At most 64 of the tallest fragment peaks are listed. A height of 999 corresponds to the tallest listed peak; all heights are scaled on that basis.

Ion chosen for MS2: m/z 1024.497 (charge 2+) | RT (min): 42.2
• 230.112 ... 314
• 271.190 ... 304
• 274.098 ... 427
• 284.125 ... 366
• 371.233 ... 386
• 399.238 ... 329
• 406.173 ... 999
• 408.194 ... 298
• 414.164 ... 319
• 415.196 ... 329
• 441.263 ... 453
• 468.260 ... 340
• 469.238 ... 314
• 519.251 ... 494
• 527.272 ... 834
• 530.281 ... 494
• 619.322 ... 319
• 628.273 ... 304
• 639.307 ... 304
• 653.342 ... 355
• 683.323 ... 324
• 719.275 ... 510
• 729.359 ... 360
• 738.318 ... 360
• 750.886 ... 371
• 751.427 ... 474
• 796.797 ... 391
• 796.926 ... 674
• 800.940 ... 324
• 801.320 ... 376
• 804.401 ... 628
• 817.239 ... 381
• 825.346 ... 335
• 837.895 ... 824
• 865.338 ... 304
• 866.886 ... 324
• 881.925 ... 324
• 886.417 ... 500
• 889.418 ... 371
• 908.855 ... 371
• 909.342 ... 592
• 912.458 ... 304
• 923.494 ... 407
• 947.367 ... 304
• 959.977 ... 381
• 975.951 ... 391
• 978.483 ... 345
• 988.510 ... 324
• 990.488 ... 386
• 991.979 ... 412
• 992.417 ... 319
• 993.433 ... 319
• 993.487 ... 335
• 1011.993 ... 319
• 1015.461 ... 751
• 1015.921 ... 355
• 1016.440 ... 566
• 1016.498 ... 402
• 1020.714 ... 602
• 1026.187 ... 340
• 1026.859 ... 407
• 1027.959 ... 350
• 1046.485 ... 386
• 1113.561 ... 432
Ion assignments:
619.322	y6
804.401	y8 +QG
406.173	b3 +NQY
519.251	b4 +L
639.307	y12-H2O^2
Call: NQYLYALTYNQGNAGTTR [tentative, 60%]
Precursor neutral mass: 2046.979 Da

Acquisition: Sample organism: Phocaeicola dorei CL02T00C15. Experimental condition: strain: CL02T00C15; medium: SAB+ broth. Protease used: trypsin. Spectrometer: timsTOF Pro.